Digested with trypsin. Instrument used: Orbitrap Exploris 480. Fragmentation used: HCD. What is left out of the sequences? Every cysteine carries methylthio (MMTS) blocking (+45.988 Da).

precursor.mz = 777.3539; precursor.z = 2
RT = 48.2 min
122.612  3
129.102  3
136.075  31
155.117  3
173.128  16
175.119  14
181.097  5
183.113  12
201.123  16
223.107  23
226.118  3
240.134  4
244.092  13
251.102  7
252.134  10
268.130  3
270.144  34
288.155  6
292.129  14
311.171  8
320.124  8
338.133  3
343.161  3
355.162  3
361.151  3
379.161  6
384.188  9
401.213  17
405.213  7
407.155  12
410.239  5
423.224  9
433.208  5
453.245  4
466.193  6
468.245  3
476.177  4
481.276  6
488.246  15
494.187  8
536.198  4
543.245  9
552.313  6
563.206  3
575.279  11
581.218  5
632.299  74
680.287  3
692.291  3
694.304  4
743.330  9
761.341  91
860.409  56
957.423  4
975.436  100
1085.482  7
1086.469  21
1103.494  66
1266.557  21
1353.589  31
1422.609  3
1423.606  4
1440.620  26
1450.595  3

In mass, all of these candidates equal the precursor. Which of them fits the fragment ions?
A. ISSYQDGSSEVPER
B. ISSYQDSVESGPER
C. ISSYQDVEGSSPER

C - ISSYQDVEGSSPER.

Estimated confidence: 99%
Annotated peaks: y1 175.119 | y3 401.213 | y4 488.246 | y5 575.279 | y6 632.299 | y7 761.341 | y8 860.409 | y9 975.436 | y10 1103.494 | y11 1266.557 | y12 1353.589 | y13 1440.620 | b2 201.123 | b3 288.155 | b6 694.304 | y3-NH3 384.188 | y7-H2O 743.330 | y9-H2O 957.423 | y10-H2O 1085.482 | y10-NH3 1086.469 | y10-H2O^2 543.245 | y13-H2O 1422.609 | y13-NH3 1423.606 | b2-H2O 183.113 | b3-H2O 270.144 | b4-H2O 433.208 | a2 173.128 | int. SY-CO 223.107 | int. QD 244.092 | int. SY 251.102 | int. YQ 292.129 | int. SSY-H2O 320.124 | int. SSY 338.133 | int. QDV 343.161 | int. SYQ-H2O 361.151 | int. SYQ 379.161 | int. YQD 407.155 | int. SSYQ 466.193 | int. SYQD 494.187 | imm Y 136.075